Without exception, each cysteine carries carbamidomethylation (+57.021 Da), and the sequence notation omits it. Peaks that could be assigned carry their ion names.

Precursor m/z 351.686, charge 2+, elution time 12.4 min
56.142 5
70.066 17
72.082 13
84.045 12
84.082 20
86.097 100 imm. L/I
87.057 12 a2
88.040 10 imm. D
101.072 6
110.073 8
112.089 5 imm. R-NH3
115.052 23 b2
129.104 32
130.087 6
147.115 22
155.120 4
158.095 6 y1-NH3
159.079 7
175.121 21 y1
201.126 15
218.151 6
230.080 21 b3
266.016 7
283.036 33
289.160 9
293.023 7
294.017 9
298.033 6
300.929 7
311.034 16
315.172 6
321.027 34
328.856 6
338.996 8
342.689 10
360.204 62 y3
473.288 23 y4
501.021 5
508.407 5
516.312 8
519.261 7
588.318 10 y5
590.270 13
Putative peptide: GGDIANR
Confidence in the match: very strong, 98%
Other contenders: none
Modified residues: none | Monoisotopic mass: 701.3457 Da | Matched intensity: 44% | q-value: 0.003 | From protein: Proliferation-associated protein 2G4 (PA2G4, Q9UQ80) | Taxon: Homo sapiens | Precursor neutral mass: 701.357 Da | Specificity: one end was not made by the enzyme

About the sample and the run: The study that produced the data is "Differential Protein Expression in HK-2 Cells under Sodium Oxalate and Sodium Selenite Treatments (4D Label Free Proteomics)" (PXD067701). In terms of species, the sample is from Homo sapiens. The protease here was trypsin. Mass spectrometer: Q Exactive. Fragmentation method: HCD.